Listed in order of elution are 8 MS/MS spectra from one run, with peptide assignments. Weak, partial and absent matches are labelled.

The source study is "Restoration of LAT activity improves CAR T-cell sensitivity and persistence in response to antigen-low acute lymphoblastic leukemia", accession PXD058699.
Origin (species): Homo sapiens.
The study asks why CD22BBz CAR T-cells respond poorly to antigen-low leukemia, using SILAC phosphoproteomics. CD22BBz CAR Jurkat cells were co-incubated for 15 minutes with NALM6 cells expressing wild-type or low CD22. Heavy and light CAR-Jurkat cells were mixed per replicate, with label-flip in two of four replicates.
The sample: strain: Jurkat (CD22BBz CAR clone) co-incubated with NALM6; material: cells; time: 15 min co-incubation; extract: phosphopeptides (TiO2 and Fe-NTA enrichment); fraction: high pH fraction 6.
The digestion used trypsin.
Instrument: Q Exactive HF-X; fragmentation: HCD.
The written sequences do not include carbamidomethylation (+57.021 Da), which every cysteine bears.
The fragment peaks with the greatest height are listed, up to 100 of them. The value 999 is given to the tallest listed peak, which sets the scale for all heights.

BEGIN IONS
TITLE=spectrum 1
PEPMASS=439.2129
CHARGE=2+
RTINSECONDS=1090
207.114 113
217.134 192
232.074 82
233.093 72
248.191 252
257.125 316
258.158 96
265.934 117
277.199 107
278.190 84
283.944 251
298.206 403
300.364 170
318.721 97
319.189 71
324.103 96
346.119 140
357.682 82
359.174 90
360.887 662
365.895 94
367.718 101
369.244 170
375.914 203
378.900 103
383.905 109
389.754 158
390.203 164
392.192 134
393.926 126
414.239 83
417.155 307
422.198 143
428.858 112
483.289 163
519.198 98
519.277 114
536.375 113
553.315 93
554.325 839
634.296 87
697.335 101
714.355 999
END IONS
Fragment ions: internal ANA at 257.125; y2 at 298.206; b2 at 324.103; internal CAN at 346.119; y6++ at 357.682; y3 at 369.244; internal CANA at 417.155; y4 at 483.289; y5 at 554.325; y6-NH3 at 697.335; y6 at 714.355
Candidates, best first:
  YCANAFK[+4.0251], probability 99%
Observed mass: 876.411 Da

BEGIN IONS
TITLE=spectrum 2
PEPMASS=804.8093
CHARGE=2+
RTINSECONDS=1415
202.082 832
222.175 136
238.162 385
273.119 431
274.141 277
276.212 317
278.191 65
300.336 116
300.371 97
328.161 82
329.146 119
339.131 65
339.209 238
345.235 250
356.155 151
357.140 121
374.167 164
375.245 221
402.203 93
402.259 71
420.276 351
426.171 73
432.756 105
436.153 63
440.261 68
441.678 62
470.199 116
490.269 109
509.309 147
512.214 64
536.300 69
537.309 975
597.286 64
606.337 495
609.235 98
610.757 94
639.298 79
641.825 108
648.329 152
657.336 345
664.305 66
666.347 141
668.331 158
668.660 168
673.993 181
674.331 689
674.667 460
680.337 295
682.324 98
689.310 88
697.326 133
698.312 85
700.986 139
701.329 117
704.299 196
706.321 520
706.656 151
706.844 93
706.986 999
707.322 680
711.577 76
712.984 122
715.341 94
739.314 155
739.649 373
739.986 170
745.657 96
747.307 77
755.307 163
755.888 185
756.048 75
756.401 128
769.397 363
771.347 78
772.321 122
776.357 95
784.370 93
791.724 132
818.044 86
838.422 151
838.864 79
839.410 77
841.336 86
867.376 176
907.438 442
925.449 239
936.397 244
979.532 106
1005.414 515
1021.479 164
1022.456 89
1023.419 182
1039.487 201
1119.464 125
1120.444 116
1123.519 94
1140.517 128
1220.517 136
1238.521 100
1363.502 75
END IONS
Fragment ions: b2 at 202.082; y2 at 238.162; b3 at 273.119; y3 at 339.209; b4-H2O at 356.155; b4-NH3 at 357.140; b4 at 374.167; y4 at 440.261; b5-H2O at 470.199; y9-H3PO4++ at 512.214; y5 at 537.309; y6-H3PO4 at 606.337; y6 at 704.299; y7-H3PO4 at 769.397; y7 at 867.376; y8-H3PO4 at 936.397; y9-H3PO4 at 1023.419; y11-H3PO4 at 1238.521
Candidates, best first:
  SNATNSS[+79.9663]YS[+79.9663]PTTGR[+6.0201], probability 90%
  SNATNS[+79.9663]SYS[+79.9663]PTTGR[+6.0201], probability 5%
Positional isomers that this scan does not fully resolve.
Observed mass: 1607.604 Da

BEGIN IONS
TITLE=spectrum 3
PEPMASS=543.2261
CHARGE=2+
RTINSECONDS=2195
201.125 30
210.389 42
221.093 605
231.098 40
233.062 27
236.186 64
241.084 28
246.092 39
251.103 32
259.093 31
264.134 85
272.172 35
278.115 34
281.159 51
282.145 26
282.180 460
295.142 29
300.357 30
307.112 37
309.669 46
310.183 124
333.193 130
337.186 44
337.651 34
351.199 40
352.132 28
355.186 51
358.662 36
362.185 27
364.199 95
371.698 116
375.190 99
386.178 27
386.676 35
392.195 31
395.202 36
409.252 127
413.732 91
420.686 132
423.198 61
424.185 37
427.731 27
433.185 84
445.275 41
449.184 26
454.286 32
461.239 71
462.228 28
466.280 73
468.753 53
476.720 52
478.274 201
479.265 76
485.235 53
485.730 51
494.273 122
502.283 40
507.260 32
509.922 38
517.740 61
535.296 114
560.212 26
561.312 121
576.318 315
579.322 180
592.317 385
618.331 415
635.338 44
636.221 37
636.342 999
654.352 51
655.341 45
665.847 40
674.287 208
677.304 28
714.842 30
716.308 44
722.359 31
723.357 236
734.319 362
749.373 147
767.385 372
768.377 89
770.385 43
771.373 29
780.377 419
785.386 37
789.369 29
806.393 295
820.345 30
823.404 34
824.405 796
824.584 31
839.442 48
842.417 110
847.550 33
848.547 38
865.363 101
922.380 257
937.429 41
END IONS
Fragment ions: b2 at 221.093; internal GMG at 246.092; y2 at 310.183; b3 at 352.132; y6-H2O++ at 358.662; y3 at 409.252; y7-H2O++ at 424.185; y7++ at 433.185; y4-H3PO4 at 478.274; y5-H3PO4 at 579.322; y6-H3PO4 at 636.342; y5 at 677.304; y6-H2O at 716.308; y6 at 734.319; y7-H3PO4 at 767.385; y8-H3PO4 at 824.405; y7 at 865.363; y8 at 922.380
Candidates, best first:
  YGMGTS[+79.9663]VER[+6.0201], probability 98%
Observed mass: 1084.438 Da

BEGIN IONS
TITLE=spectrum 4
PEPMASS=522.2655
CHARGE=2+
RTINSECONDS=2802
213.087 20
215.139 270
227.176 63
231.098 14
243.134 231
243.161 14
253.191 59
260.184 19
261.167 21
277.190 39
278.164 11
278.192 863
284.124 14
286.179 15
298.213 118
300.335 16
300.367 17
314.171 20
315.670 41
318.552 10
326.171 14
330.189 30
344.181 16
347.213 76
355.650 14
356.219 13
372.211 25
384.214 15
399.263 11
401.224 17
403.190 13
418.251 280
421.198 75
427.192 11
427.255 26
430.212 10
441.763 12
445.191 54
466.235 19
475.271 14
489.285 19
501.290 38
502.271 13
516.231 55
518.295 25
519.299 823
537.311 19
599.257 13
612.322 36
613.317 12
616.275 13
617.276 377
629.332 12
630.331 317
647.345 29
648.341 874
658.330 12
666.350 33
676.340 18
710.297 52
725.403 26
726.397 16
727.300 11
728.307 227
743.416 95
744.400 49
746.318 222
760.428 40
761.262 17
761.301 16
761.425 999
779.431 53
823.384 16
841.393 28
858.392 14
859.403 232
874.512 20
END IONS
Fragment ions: internal ET-H2O at 213.087; internal LE-CO at 215.139; internal LL at 227.176; internal ET at 231.098; internal LE at 243.134; y2-H2O at 260.184; y2-NH3 at 261.167; y2 at 278.192; b3 at 298.213; internal LET-H2O at 326.171; internal LET at 344.181; y3-H3PO4 at 347.213; internal LLE at 356.219; a4 at 399.263; y4-H3PO4 at 418.251; y7-H2O++ at 421.198; b4 at 427.255; y3 at 445.191; y4 at 516.231; y5-H3PO4 at 519.299; y5 at 617.276; y6-H3PO4 at 648.341; y6-H2O at 728.307; y6 at 746.318; y7-H3PO4 at 761.425; y7-H2O at 841.393; y7 at 859.403; y8-H3PO4 at 874.512
Candidates, best first:
  ALLETAS[+79.9663]PR[+6.0201], probability 99%
Observed mass: 1042.516 Da

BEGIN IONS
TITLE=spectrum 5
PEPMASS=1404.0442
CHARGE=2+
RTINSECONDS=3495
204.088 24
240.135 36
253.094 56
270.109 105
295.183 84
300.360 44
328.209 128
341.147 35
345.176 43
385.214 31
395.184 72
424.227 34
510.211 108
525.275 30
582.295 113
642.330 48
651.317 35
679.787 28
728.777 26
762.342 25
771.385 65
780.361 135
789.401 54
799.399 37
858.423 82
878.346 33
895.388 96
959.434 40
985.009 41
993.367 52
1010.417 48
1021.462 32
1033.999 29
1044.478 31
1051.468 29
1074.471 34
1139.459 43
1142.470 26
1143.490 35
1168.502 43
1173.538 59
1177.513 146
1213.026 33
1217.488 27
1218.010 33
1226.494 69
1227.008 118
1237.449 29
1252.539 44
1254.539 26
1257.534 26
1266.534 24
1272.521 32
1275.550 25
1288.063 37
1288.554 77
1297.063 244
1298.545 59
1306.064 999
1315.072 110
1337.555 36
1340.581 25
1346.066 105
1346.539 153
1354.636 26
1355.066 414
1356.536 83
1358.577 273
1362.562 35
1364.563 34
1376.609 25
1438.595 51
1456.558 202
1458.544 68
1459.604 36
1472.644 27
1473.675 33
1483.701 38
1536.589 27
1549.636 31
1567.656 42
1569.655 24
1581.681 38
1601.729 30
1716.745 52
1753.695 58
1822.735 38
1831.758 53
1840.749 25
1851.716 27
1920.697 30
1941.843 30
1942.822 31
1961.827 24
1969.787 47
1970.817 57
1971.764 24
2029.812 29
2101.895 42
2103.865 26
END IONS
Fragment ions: y2 at 295.183; internal HDK[+4.0251] at 385.214; b3 at 395.184; y3 at 424.227; b4 at 510.211; y4 at 525.275; y5 at 582.295; b5 at 642.330; y6-H3PO4 at 651.317; b6-H2O at 771.385; y7-H3PO4 at 780.361; b6 at 789.401; b7-H3PO4 at 858.423; y7 at 878.346; y8-H3PO4 at 895.388; y8 at 993.367; y9-H3PO4 at 1010.417; b9-H3PO4 at 1044.478; y10-H3PO4 at 1139.459; b9 at 1142.470; b10-H3PO4 at 1173.538; y21-H3PO4++ at 1226.494; y10 at 1237.449; y11-H3PO4 at 1252.539; precursor-H3PO4++ at 1355.066; y13-H3PO4 at 1438.595; y13 at 1536.589; y14-H3PO4 at 1567.656; b14-H3PO4 at 1601.729; b15-H3PO4 at 1716.745; y16-H3PO4 at 1753.695; b16-H3PO4 at 1831.758; y16 at 1851.716; y17-H3PO4 at 1920.697
Candidates, best first:
  WAHDK[+4.0251]FS[+79.9663]GEEGEIEDDES[+79.9663]GTENR[+6.0201], probability 99%
Observed mass: 2806.074 Da

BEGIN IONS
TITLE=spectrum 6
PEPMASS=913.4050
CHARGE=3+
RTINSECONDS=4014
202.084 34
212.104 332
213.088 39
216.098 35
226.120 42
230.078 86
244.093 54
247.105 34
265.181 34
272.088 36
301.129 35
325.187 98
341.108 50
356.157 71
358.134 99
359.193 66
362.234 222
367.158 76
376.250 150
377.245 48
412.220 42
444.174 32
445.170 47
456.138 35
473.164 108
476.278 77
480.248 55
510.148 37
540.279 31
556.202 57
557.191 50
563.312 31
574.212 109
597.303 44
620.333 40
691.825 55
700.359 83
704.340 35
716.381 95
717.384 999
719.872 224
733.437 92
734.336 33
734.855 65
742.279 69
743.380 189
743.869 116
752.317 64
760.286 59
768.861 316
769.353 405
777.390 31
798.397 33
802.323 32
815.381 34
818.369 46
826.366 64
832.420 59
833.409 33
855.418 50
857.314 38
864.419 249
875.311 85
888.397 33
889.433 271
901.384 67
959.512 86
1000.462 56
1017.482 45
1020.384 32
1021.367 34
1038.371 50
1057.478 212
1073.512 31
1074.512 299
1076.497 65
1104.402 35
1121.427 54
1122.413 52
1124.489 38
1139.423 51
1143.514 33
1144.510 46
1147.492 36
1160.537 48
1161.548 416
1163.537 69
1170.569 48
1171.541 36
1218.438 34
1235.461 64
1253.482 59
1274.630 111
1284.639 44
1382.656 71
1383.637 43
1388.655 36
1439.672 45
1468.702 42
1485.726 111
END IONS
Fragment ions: a2 at 202.084; internal NP at 212.104; internal DP at 213.088; internal TN at 216.098; b2 at 230.078; internal DQ at 244.093; y2 at 265.181; internal PNL at 325.187; b3-NH3 at 341.108; internal PGSN at 356.157; b3 at 358.134; y7++ at 359.193; y3 at 362.234; internal PNLS at 412.220; a4 at 445.170; b4-NH3 at 456.138; b4 at 473.164; y4 at 476.278; b5-H2O at 556.202; b5-NH3 at 557.191; y5 at 563.312; b5 at 574.212; internal PNLSGQ at 597.303; y6 at 620.333; y7-NH3 at 700.359; y7 at 717.384; y15-NH3++ at 734.855; b6-H2O at 742.279; b6 at 760.286; y8-NH3 at 815.381; y8 at 832.420; b7-H2O at 857.314; b7 at 875.311; y9 at 889.433; y10-NH3 at 1000.462; y10 at 1017.482; b8-H2O at 1020.384; b8-NH3 at 1021.367; b8 at 1038.371; y11-NH3 at 1057.478; y11 at 1074.512; b9-H2O at 1121.427; b9-NH3 at 1122.413; b9 at 1139.423; y12-NH3 at 1144.510; y12 at 1161.548; b10-H2O at 1235.461; b10 at 1253.482; y13 at 1274.630; y14 at 1388.655; y15-NH3 at 1468.702; y15 at 1485.726
Candidates, best first:
  NDQDTWDYTNPNLSGQGDPGSNPNK[+4.0251], probability 99%
Observed mass: 2737.193 Da

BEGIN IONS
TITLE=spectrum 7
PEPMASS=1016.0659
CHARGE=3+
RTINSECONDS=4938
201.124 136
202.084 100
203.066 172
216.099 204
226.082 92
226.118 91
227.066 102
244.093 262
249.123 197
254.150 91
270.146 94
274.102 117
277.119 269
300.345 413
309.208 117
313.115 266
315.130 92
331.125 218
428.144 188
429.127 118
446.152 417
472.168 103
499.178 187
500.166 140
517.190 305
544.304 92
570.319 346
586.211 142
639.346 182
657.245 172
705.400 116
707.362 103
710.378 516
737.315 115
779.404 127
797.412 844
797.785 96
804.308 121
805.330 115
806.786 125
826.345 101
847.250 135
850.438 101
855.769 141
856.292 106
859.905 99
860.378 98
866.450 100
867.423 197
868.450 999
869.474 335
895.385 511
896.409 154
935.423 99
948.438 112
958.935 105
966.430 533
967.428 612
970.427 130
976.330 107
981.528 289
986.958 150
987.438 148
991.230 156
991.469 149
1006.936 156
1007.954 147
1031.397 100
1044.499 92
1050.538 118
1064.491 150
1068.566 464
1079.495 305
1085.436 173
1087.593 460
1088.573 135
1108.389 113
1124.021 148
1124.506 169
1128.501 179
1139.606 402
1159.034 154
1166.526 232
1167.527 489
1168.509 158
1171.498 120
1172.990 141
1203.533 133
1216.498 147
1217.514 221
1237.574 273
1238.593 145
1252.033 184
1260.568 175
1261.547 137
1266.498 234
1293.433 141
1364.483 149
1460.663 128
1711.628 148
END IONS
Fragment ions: internal SL at 201.124; b2 at 203.066; internal SQ at 216.099; internal QD at 244.093; internal DAS at 274.102; y3 at 309.208; b3-H2O at 313.115; internal QDA at 315.130; b3 at 331.125; b4-H2O at 428.144; b4-NH3 at 429.127; b4 at 446.152; b5-H2O at 499.178; b5-NH3 at 500.166; b5 at 517.190; y6 at 570.319; b6-H2O at 586.211; y7-H3PO4 at 639.346; b7-H2O at 657.245; y8-H3PO4 at 710.378; y7 at 737.315; y9-H3PO4 at 797.412; b8 at 804.308; b15-H3PO4++ at 806.786; b15-NH3++ at 847.250; b15++ at 855.769; y10-H3PO4 at 868.450; y9 at 895.385; y10 at 966.430; y10 isotope at 967.428; y11-H3PO4 at 981.528; y12-H3PO4 at 1068.566; y11 at 1079.495; y13-H3PO4 at 1139.606; y12 at 1166.526; y23-H3PO4++ at 1172.990; y24-H3PO4++ at 1216.498; y13 at 1237.574; y25-H3PO4++ at 1252.033; b16-H3PO4 at 1711.628
Candidates, best first:
  DSQDASAEQS[+79.9663]DHDDEVASLASAS[+79.9663]GGFGTK[+4.0251], probability 98%
Observed mass: 3045.176 Da

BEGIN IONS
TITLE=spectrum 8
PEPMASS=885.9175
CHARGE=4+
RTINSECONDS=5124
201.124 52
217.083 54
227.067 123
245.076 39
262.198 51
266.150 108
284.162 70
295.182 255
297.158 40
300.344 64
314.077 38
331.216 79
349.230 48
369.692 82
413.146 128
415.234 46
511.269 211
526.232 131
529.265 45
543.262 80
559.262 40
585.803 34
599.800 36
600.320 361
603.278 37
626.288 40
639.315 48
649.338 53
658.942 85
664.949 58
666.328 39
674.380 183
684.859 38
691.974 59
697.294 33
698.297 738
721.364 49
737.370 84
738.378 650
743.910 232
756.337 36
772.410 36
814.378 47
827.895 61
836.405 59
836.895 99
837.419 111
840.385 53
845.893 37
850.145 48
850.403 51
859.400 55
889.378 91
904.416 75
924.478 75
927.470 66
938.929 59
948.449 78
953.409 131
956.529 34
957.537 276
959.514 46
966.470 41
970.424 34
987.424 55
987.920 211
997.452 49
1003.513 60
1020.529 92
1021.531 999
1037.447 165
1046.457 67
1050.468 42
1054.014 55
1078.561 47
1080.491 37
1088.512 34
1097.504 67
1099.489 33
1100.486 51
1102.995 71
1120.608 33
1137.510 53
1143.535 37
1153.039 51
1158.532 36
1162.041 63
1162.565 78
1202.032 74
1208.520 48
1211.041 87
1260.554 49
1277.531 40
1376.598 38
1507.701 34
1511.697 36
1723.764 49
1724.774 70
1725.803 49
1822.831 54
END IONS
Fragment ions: internal LS at 201.124; internal SE at 217.083; b2 at 262.198; internal VPS-H2O at 266.150; internal VPS at 284.162; internal PAQ at 297.158; b3-H3PO4 at 331.216; y7++ at 369.692; y10++ at 511.269; b6-H3PO4 at 600.320; b18+++ at 664.949; y7-CH4SO at 674.380; b6 at 698.297; y7 at 738.378; b14-H3PO4++ at 756.337; b16-H3PO4++ at 840.385; b16++ at 889.378; b17-H3PO4++ at 904.416; y9 at 924.478; b8 at 927.470; y27+++ at 948.449; b17++ at 953.409; y10-CH4SO at 957.537; b18-H2O++ at 987.920; y10-H2O at 1003.513; y10 at 1021.531; b19-H2O++ at 1037.447; b19++ at 1046.457; b20-H3PO4++ at 1054.014; b20++ at 1102.995; y11 at 1120.608; b21-H2O++ at 1137.510; b22-H3PO4++ at 1162.041; b22-H2O++ at 1202.032; b22++ at 1211.041
Candidates, best first:
  R[+6.0201]VS[+79.9663]GPDPK[+4.0251]PGSNCS[+79.9663]PAQSVLSEVPSVPTNGM[+15.9949]AK[+4.0251], probability 70%
  R[+6.0201]VS[+79.9663]GPDPK[+4.0251]PGS[+79.9663]NCSPAQSVLSEVPSVPTNGM[+15.9949]AK[+4.0251], probability 20%
Positional isomers that this scan does not fully resolve.
Observed mass: 3539.641 Da